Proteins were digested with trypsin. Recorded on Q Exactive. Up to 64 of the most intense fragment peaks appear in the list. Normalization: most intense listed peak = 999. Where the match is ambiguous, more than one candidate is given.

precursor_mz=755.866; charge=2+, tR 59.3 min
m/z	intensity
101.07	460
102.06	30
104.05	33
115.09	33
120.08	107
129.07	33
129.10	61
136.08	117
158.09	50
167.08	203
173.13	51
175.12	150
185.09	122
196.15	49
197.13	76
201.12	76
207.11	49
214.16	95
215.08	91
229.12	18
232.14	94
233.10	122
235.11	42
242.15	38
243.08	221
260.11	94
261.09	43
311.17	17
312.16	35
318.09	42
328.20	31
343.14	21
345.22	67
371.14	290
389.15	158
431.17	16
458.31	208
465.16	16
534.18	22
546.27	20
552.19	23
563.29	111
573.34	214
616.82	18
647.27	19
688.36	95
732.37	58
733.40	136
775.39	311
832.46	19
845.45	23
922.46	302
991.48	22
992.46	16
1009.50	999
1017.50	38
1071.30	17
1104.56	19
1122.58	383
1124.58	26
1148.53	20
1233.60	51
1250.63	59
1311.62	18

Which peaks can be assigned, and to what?
175.12 [y1+ +R], 232.14 [y2+ +G], 345.22 [y3+ +L], 458.31 [y4+ +I], 573.34 [y5+ +D], 688.36 [y6+ +D], 775.39 [y7+ +S], 922.46 [y8+ +F], 1009.50 [y9+ +S], 1122.58 [y10+ +I], 1250.63 [y11+ +Q], 261.09 [b2+ +EM], 389.15 [b3+ +Q], 158.09 [y1-NH3+], 328.20 [y3-NH3+], 991.48 [y9-H2O+], 992.46 [y9-NH3+], 1104.56 [y10-H2O+], 1233.60 [y11-NH3+], 616.82 [y11-H2O++], 243.08 [b2-H2O+], 371.14 [b3-H2O+], 102.06 [a1+], 233.10 [a2+], 173.13 [int IS-CO], 201.12 [int IS], 207.11 [int SF-CO], 214.16 [int QI-CO], 229.12 [int DI], 235.11 [int SF], 242.15 [int QI], 260.11 [int MQ], 318.09 [int SDD], 465.16 [int FSDD], 104.05 [M immonium], 120.08 [F immonium]

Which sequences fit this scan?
{"EMQISFSDDILGR": "99%"}

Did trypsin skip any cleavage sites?
Zero missed sites.